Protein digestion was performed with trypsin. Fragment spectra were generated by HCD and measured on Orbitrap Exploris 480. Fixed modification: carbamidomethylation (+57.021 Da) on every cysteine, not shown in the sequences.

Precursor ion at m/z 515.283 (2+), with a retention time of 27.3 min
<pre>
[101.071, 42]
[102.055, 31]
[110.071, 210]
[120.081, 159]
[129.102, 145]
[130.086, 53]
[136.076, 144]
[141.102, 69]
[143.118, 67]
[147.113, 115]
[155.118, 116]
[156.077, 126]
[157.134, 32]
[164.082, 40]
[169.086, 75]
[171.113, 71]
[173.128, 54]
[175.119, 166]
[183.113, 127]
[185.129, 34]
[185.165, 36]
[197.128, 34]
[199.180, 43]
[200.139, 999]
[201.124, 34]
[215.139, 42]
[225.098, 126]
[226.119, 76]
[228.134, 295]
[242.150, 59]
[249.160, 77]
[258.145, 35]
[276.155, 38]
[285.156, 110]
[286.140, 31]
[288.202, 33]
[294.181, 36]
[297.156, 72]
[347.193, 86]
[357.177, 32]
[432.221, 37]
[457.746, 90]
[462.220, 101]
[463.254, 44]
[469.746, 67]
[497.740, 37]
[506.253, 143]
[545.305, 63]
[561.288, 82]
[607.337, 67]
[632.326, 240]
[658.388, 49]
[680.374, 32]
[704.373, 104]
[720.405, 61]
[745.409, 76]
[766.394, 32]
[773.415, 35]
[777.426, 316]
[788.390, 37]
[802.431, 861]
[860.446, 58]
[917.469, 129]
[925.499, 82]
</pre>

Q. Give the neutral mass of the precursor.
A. 1028.551 Da, found by subtracting 1.00728 from the m/z and multiplying the difference by 2.

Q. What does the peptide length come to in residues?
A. Residues: 10.

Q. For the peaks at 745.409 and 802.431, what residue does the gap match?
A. A gap of 57.022 fits glycine (G), residue mass 57.021.

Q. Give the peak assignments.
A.
m/z 102.055: imm E
m/z 129.102: y1-H2O
m/z 130.086: y1-NH3
m/z 143.118: internal IG-CO
m/z 147.113: y1
m/z 157.134: internal IA-CO
m/z 171.113: internal IG
m/z 185.129: internal IA
m/z 200.139: a2
m/z 228.134: b2
m/z 242.150: internal GIA
m/z 258.145: y2-H2O
m/z 276.155: y2
m/z 285.156: b3
m/z 286.140: internal AVD
m/z 347.193: y3
m/z 357.177: internal AVDA
m/z 462.220: y4
m/z 561.288: y5
m/z 632.326: y6
m/z 745.409: y7
m/z 802.431: y8

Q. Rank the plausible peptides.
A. NIGIAVDAEK
P(correct): 0.99

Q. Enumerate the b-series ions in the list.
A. b2 and b3.

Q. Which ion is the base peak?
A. m/z 200.139 is assigned as a2, that is, the first 2 residues (NI), charge 1+, minus CO.

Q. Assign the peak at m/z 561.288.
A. The peak at m/z 561.288 belongs to y5, i.e. the last 5 residues (VDAEK), charge 1+.

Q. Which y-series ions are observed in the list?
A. y1, y2, y3, y4, y5, y6, y7 and y8.